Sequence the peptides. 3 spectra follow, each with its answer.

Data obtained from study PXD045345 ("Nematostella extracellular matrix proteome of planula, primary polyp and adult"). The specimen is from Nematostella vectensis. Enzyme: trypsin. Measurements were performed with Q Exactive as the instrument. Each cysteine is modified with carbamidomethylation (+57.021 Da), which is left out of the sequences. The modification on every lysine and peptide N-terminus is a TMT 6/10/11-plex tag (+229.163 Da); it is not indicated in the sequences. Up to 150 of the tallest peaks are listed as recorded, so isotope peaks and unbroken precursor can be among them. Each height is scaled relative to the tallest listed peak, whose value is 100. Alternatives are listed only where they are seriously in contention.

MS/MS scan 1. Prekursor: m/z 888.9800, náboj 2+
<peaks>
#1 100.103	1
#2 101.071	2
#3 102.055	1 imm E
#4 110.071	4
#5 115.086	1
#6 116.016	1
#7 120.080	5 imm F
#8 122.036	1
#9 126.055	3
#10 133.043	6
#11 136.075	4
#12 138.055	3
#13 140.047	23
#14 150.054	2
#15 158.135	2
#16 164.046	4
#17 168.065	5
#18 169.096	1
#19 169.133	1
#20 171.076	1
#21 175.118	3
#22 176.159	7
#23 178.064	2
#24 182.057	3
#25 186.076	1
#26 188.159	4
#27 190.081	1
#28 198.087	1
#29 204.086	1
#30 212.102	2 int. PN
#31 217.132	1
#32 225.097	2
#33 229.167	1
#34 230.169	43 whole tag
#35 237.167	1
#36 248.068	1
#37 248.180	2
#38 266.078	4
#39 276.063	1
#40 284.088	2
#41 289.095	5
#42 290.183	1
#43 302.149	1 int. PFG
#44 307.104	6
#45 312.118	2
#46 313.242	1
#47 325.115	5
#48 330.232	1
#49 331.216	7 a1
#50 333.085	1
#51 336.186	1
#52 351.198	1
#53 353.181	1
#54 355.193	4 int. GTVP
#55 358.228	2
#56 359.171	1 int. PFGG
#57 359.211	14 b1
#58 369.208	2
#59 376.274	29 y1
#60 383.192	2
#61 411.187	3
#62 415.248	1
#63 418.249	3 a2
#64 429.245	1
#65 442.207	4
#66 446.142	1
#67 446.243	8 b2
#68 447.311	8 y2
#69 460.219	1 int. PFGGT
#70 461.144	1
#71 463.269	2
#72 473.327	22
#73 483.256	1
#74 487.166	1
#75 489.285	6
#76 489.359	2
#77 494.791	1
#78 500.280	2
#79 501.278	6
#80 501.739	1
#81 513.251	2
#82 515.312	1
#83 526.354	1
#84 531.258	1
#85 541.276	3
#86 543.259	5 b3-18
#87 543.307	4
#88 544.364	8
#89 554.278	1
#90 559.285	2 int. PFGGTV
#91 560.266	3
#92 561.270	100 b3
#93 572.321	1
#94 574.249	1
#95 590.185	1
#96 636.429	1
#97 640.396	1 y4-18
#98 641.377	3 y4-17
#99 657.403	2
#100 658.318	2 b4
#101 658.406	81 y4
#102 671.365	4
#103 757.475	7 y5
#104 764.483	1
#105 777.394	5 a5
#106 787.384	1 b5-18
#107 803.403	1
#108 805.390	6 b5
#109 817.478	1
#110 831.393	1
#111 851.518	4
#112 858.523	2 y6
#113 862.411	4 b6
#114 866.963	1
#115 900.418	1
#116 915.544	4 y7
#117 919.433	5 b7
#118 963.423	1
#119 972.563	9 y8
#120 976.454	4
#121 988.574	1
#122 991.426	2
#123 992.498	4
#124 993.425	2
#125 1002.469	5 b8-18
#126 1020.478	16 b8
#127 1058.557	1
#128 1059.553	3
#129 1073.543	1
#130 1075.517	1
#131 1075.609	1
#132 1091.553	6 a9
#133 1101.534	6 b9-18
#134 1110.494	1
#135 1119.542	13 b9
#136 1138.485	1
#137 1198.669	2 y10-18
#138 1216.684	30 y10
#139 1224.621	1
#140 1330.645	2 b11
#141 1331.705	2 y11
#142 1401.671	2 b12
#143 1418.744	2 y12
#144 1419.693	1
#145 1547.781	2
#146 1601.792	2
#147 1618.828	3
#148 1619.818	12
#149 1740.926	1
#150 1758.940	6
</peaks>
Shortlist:
1. ESDPFGGTVPNAK (prob. 99%)
Calculated mass: 1775.9460 Da | Error: -0.3 ppm | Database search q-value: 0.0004 | Protein: Exportin-2 (NEMVEDRAFT_v1g185581, A7S4K7) | Protein's organism: Nematostella vectensis

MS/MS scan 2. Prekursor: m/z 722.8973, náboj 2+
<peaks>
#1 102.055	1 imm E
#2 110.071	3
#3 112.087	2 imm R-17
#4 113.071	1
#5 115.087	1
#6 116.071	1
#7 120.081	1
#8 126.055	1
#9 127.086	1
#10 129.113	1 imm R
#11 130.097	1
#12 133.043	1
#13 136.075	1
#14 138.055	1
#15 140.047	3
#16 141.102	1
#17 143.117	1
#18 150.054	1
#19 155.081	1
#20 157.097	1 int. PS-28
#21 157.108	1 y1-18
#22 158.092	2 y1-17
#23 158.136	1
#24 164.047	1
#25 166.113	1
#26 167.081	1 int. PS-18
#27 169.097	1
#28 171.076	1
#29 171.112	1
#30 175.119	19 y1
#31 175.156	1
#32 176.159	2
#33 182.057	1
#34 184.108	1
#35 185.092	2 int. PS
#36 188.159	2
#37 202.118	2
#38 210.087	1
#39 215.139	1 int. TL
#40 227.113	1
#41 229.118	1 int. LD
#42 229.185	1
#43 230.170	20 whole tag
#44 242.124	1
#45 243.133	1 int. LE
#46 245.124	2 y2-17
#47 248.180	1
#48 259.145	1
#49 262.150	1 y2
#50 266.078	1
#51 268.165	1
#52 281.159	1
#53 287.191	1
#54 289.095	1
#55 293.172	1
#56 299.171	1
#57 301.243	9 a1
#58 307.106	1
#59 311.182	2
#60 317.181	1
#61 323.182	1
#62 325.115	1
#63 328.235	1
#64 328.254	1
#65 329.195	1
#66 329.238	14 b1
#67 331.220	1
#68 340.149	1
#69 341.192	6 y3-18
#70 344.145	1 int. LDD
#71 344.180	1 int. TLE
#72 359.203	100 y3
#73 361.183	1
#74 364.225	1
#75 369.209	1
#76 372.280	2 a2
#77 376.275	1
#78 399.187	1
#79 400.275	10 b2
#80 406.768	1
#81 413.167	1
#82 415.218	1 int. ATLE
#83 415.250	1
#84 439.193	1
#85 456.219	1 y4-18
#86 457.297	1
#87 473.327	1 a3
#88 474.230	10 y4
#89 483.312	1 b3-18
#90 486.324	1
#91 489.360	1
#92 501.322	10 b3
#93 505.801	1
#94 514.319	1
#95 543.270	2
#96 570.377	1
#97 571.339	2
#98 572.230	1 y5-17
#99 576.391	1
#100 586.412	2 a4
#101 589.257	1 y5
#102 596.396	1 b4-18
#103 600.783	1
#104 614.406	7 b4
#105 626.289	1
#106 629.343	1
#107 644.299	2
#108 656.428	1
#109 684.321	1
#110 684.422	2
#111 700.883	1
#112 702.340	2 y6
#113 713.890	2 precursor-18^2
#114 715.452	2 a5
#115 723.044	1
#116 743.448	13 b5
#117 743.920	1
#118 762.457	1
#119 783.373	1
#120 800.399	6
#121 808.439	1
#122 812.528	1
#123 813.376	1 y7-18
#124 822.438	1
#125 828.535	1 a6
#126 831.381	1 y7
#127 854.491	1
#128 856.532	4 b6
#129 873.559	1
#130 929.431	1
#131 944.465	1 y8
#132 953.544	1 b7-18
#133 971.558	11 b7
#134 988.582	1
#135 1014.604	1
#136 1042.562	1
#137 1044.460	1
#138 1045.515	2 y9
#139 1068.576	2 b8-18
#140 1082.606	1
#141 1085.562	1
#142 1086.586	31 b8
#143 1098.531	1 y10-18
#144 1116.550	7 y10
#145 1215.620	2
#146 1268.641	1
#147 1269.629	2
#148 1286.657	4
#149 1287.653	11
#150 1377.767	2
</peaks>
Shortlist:
1. VATLELDDPSR (prob. 99%)
Calculated mass: 1443.7772 Da | Error: +2.0 ppm | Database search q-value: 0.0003 | Protein: Acetyl-CoA carboxylase (NEMVEDRAFT_v1g20079, A7RXZ3) | Protein's organism: Nematostella vectensis

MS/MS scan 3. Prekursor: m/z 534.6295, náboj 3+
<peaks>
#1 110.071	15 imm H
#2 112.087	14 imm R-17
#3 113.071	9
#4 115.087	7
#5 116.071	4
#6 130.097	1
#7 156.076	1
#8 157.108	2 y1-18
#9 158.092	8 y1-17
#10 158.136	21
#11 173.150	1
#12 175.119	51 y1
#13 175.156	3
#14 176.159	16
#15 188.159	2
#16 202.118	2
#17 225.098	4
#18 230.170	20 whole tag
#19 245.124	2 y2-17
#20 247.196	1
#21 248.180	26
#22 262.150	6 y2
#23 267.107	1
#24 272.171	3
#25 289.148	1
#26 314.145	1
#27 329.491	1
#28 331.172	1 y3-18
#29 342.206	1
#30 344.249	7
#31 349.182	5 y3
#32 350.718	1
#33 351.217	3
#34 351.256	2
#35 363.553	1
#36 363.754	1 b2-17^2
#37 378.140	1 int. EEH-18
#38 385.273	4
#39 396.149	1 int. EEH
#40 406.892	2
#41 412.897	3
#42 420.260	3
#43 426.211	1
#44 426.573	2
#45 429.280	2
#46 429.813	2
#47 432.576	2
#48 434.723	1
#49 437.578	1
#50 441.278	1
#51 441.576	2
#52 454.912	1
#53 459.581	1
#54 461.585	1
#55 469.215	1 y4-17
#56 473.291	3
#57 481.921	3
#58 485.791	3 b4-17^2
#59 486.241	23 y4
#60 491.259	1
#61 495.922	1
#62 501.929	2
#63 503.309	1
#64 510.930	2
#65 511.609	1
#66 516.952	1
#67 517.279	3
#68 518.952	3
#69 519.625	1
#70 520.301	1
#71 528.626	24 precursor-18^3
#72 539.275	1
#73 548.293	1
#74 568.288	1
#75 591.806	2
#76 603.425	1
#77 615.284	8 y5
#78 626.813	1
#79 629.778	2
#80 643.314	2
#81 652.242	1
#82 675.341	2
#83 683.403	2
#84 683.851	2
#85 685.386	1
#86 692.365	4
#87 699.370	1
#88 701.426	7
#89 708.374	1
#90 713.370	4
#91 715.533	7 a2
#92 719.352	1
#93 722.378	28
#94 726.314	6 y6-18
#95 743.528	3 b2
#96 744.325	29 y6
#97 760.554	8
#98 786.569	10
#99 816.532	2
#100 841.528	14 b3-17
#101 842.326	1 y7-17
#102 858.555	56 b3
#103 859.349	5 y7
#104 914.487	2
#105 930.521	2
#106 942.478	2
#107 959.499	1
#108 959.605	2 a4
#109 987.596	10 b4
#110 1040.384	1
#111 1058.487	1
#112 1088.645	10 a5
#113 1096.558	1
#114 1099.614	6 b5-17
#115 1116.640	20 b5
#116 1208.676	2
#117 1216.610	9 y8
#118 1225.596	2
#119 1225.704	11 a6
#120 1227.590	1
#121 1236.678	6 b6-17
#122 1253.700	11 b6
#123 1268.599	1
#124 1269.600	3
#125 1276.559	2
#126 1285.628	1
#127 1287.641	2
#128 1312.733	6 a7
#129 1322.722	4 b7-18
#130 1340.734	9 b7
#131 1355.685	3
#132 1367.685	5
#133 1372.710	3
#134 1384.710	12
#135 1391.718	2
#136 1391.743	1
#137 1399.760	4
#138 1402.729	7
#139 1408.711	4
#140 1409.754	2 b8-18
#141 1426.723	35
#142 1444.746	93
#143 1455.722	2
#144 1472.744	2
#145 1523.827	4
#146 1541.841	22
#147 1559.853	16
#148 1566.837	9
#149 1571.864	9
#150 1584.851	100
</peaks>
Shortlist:
1. RKDEEHSSR (prob. 99%)
Calculated mass: 1600.8687 Da | Error: -1.3 ppm | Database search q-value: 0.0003 | Protein: Uncharacterized protein (NEMVEDRAFT_v1g233305, A7SK16) | Protein's organism: Nematostella vectensis